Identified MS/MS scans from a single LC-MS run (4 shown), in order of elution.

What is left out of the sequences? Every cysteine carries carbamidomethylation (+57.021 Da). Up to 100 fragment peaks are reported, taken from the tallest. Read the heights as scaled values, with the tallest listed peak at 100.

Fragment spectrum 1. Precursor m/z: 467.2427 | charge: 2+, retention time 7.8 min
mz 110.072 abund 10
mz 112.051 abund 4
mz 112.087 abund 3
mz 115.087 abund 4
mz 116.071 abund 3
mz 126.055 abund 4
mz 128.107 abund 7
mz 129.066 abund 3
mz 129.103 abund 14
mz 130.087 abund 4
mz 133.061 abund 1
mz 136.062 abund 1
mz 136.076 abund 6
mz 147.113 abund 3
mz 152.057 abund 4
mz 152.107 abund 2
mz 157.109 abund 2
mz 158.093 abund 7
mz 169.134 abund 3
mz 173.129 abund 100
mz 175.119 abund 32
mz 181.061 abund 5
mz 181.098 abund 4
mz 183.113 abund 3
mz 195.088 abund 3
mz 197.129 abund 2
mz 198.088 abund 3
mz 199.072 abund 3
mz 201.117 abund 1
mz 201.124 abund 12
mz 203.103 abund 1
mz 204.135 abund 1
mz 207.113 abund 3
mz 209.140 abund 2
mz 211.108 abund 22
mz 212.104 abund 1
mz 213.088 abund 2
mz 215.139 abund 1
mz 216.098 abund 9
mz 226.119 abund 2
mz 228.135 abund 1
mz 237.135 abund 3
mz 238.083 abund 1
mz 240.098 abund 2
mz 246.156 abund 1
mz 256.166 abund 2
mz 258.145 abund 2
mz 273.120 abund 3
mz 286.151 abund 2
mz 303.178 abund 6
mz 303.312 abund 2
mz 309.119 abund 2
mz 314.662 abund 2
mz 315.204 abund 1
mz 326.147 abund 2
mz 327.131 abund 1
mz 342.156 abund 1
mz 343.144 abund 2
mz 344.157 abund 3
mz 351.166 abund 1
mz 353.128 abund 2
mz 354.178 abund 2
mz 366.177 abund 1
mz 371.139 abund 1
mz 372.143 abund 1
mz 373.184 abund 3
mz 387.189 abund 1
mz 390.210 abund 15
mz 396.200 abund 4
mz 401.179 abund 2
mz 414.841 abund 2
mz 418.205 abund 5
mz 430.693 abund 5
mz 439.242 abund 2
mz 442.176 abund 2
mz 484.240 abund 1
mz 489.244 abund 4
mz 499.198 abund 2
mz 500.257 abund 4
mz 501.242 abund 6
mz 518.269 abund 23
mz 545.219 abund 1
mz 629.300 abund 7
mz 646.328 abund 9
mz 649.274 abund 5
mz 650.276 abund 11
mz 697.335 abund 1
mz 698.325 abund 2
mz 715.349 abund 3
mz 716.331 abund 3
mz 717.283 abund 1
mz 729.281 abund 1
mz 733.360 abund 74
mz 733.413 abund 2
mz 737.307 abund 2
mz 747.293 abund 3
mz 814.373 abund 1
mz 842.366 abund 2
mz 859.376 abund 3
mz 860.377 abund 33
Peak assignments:
- 175.119: y1+ +R
- 246.156: y2+ +A
- 303.178: y3+ +G
- 390.210: y4+ +S
- 518.269: y5+ +Q
- 646.328: y6+ +Q
- 733.360: y7+ +S
- 201.124: b2+ +SI
- 157.109: y1-H2O+
- 158.093: y1-NH3+
- 286.151: y3-NH3+
- 373.184: y4-NH3+
- 500.257: y5-H2O+
- 501.242: y5-NH3+
- 629.300: y6-NH3+
- 314.662: y6-H2O++
- 715.349: y7-H2O+
- 716.331: y7-NH3+
- 183.113: b2-H2O+
- 173.129: a2+
- 129.066: internal-GA
- 198.088: internal-SQ-H2O
- 216.098: internal-SQ
- 273.120: internal-QSG
- 326.147: internal-SQQ-H2O
- 344.157: internal-SQQ
- 401.179: internal-QQSG
- 112.087: immonium R-NH3
Rank 1: SISQQSGAR
Probability correct: 99%

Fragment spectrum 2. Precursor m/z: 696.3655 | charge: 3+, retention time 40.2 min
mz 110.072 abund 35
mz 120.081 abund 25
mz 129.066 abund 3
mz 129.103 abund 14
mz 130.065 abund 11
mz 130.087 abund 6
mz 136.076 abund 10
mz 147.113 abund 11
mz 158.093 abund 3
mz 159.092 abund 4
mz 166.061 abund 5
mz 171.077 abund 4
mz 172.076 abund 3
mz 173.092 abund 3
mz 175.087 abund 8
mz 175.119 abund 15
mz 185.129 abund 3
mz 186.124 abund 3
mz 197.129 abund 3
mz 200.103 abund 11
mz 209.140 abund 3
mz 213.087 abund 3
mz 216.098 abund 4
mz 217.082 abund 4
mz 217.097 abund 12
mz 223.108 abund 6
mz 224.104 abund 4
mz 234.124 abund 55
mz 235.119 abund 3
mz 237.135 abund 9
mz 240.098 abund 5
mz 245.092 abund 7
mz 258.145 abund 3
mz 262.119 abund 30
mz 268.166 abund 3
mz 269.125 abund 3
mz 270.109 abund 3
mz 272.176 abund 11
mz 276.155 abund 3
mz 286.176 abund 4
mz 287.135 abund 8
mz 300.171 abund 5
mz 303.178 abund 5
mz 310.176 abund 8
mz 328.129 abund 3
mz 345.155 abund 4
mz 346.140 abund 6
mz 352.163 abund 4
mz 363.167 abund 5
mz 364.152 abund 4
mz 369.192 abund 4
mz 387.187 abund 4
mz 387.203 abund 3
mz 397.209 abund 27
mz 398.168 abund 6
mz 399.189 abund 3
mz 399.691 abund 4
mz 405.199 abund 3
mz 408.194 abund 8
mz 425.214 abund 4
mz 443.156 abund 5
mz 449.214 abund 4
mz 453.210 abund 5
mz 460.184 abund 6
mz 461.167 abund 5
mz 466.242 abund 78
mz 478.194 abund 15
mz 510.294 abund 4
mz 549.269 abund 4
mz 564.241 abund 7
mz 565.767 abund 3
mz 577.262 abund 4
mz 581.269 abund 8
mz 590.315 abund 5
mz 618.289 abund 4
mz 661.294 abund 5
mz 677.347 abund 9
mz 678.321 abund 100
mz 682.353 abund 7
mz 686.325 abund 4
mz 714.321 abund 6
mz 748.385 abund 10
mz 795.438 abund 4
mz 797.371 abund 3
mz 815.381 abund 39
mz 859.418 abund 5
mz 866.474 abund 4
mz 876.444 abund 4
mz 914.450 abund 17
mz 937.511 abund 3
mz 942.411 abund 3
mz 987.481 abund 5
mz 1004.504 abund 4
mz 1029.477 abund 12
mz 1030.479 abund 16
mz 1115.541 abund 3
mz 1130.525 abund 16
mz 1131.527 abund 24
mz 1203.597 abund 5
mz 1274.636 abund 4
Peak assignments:
- 147.113: y1+ +K
- 276.155: y2+ +E
- 405.199: y3+ +E
- 590.315: y5+ +GK
- 677.347: y6+ +S
- 748.385: y7+ +A
- 876.444: y8+ +Q
- 1004.504: y9+ +Q
- 1203.597: y11+ +AQ
- 1274.636: y12+ +A
- 216.098: b2+ +QS
- 287.135: b3+ +A
- 129.103: y1-H2O+
- 130.087: y1-NH3+
- 258.145: y2-H2O+
- 387.187: y3-H2O+
- 859.418: y8-NH3+
- 987.481: y9-NH3+
- 1115.541: y10-NH3+
- 269.125: b3-H2O+
- 270.109: b3-NH3+
- 398.168: b4-NH3+
- 682.353: b7-H2O+
- 795.438: b8-H2O+
- 866.474: b9-H2O+
- 937.511: b10-H2O+
Rank 1: QSAQLTALAAQQQASGKEEK
Probability correct: 90%

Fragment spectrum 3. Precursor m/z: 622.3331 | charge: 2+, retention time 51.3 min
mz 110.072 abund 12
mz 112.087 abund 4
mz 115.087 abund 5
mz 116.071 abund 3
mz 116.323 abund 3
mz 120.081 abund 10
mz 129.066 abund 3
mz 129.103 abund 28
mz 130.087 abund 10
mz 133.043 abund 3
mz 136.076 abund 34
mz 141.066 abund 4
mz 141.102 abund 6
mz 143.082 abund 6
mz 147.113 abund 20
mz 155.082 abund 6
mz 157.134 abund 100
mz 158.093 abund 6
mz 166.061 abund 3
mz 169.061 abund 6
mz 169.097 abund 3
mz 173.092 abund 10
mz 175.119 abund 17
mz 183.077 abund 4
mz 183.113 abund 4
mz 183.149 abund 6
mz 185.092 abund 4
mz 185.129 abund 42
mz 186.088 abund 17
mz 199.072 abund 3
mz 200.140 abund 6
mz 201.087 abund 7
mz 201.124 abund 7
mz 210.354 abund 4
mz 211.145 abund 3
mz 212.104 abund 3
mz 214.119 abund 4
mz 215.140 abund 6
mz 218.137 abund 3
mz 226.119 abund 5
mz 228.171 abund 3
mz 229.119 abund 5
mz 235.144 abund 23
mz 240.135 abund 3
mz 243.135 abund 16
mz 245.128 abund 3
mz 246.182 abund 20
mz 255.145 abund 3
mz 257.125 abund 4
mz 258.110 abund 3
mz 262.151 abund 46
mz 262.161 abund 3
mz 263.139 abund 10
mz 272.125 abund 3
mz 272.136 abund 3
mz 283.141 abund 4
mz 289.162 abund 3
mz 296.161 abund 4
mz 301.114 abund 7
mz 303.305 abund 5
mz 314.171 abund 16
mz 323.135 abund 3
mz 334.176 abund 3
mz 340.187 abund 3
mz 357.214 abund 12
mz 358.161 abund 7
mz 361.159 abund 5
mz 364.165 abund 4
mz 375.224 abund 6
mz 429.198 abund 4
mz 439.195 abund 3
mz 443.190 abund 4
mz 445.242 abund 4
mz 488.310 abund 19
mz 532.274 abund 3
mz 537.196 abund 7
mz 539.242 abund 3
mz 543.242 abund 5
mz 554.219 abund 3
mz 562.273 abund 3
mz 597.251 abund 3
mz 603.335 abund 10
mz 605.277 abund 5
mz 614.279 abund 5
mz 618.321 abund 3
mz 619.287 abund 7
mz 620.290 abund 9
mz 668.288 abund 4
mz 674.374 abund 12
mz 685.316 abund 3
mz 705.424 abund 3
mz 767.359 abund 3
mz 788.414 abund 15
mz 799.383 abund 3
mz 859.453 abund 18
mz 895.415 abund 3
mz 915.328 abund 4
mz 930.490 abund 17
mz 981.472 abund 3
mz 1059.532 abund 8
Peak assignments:
- 147.113: y1+ +K
- 246.182: y2+ +V
- 375.224: y3+ +E
- 488.310: y4+ +L
- 603.335: y5+ +D
- 674.374: y6+ +A
- 788.414: y7+ +N
- 859.453: y8+ +A
- 930.490: y9+ +A
- 1059.532: y10+ +E
- 185.129: b2+ +AL
- 314.171: b3+ +E
- 129.103: y1-H2O+
- 130.087: y1-NH3+
- 228.171: y2-H2O+
- 357.214: y3-H2O+
- 296.161: b3-H2O+
- 157.134: a2+
- 257.125: internal-AAN
- 272.125: internal-EAA
- 301.114: internal-NAD
- 358.161: internal-DLE
- 429.198: internal-ADLE
Rank 1: ALEAANADLEVK
Probability correct: 95%
Alternatives: ALEAANGELEVK - 5%

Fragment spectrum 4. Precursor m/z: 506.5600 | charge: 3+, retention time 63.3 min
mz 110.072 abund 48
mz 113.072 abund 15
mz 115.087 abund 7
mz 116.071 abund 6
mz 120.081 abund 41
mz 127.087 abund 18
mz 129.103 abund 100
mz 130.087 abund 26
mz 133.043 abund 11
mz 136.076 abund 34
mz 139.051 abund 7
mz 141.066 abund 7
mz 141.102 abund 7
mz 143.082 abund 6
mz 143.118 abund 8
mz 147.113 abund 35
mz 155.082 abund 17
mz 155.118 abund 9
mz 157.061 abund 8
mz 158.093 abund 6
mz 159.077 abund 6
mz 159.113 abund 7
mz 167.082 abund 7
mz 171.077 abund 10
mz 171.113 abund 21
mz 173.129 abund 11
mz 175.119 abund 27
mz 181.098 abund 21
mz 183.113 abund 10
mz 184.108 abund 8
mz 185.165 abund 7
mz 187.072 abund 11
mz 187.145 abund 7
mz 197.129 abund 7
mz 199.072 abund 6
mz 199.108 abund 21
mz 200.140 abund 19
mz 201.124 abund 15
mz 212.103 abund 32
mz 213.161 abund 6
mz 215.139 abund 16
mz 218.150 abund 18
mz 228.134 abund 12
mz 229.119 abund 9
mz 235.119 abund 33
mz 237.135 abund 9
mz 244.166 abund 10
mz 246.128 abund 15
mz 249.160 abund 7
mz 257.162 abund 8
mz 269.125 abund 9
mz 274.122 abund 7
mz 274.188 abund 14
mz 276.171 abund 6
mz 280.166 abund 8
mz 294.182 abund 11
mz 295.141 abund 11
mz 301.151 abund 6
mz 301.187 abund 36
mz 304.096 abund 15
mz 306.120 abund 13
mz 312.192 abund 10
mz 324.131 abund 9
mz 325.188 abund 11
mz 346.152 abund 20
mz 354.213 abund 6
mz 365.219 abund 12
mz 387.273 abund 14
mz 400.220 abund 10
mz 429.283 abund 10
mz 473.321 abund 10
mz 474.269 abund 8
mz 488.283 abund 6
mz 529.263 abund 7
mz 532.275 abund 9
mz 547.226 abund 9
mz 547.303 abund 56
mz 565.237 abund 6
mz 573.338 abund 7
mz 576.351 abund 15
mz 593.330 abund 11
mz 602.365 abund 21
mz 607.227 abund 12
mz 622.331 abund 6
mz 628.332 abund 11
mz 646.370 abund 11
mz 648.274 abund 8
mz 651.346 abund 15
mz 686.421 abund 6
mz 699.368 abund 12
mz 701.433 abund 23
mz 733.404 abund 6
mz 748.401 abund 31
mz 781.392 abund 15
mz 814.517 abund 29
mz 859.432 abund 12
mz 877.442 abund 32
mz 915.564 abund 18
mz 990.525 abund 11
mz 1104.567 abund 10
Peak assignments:
- 175.119: y1+ +R
- 274.188: y2+ +V
- 387.273: y3+ +L
- 547.303: y4+ +C
- 646.370: y5+ +V
- 733.404: y6+ +S
- 187.072: b2+ +EG
- 324.131: b3+ +H
- 158.093: y1-NH3+
- 257.162: y2-NH3+
- 306.120: b3-H2O+
- 607.227: b5-H2O+
- 159.077: a2+
- 110.072: immonium H
- 133.043: immonium C(cam)
Rank 1: EGHWDCSVCLVR
Probability correct: 99%

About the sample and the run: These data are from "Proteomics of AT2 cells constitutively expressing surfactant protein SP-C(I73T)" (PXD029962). Organism: Mus musculus. Sample details: strain: C57BL/6J; material: isolated lung alveolar type 2 cells; genotype: Sftpc I73T knock-in (I73T/CreERT). The digestion used trypsin. Fragmentation: HCD; instrument: Q Exactive HF.